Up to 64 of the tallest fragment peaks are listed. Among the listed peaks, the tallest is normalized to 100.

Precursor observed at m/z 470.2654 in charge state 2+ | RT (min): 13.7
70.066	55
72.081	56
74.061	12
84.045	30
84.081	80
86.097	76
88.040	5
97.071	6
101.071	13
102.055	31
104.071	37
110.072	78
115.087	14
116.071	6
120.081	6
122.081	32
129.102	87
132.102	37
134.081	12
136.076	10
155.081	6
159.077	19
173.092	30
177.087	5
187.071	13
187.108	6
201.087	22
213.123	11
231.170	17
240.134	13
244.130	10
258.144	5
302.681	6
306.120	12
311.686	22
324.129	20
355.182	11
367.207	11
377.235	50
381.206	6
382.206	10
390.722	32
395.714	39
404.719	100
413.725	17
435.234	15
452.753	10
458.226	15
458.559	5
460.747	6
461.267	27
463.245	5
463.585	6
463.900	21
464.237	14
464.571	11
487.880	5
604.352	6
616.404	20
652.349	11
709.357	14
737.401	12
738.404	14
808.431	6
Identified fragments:
  404.719 b7++
  84.081 K-NH3 immonium
  110.072 H immonium
  86.097 L/I immonium
  72.081 V immonium
  377.235 y6++
  395.714 b7-H2O++
  132.102 y1
  102.055 E immonium
  84.045 E-H2O immonium
  324.129 b3
  616.404 y5
  159.077 a2
  231.170 y2
  709.357 b6
  240.134 KE-H2O internal
  187.071 b2
  306.120 b3-H2O
  355.182 b6++
  808.431 b7
  258.144 KE internal
Proposed peptide: GEHKEKVL
Confidence: high, 95%
Lower-ranked matches: none
PTMs: none | Elemental formula: C41H70N12O13 | Mass error: -2.4 ppm | Share of listed intensity explained: 52% | Cleavages seen: 4 of 7 | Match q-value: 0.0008 | Observed mass: 938.516 Da | Residues whose order the peaks leave open: G1-E2, K4-K6

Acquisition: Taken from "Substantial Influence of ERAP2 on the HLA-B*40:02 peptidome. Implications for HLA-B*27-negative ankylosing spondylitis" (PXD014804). The biological material was derived from Homo sapiens. There was no protease digestion in this experiment. Mass spectrometer Q Exactive, fragmentation HCD.